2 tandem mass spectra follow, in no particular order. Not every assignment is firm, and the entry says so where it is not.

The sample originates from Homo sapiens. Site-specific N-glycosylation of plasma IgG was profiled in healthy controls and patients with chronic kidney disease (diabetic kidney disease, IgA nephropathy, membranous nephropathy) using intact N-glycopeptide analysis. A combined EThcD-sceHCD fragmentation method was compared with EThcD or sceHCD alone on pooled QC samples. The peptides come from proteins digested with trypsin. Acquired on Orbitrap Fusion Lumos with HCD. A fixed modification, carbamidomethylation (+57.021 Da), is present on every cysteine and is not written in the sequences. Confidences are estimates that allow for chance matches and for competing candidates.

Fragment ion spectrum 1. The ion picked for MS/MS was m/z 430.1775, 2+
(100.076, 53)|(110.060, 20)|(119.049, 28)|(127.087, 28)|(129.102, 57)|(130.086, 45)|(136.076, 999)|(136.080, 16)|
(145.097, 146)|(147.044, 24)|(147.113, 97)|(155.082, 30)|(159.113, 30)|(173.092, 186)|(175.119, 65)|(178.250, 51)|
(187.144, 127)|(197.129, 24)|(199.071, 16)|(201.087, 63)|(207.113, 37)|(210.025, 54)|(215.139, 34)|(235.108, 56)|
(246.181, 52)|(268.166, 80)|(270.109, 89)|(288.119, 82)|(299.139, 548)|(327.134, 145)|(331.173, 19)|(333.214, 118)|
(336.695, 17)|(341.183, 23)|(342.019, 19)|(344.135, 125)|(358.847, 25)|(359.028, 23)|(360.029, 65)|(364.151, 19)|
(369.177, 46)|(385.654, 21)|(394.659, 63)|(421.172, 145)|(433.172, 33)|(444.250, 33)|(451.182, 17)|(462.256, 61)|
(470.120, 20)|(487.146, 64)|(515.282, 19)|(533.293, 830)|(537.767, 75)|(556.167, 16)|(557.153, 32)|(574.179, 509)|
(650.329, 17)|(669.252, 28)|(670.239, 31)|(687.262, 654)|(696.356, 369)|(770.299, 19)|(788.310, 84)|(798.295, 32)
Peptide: no reliable match

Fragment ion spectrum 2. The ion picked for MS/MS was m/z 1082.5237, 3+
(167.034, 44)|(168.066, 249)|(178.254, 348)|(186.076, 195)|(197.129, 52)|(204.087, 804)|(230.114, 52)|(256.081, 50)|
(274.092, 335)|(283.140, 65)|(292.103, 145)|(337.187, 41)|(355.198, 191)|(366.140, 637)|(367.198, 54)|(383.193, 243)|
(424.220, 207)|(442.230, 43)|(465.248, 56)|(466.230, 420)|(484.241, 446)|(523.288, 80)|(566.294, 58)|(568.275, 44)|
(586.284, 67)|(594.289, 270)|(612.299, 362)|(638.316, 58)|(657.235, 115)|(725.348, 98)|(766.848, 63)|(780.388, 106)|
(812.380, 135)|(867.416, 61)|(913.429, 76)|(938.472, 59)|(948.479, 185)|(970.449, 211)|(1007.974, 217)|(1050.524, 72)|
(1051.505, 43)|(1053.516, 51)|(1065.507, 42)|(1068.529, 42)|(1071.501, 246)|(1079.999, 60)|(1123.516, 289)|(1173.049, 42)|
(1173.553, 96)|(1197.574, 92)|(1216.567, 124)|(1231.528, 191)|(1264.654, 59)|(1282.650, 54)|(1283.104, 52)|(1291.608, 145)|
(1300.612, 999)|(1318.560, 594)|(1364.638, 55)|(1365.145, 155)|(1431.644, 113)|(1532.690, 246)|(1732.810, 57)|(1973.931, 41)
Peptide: KPELQCETEN[+0.9840]ELIKDTKSADNPDGGLQSK - 0.10 or DCLKILEEKTAAYDIMQEFMTGTSHSVK - 0.05 or KPELQCETENELIKDTKSADN[+0.9840]PDGGLQSK - 0.05 or KPELQCETENELIKDTKSADNPDGGLQSK selected as M+1 - 0.05
Assignments, taking the likeliest candidate: 1532.690 = y(15) | 766.848 = y(15)^2 | 355.198 = b(3) +KPE | 337.187 = b(3)-18 | 867.416 = b(7)-18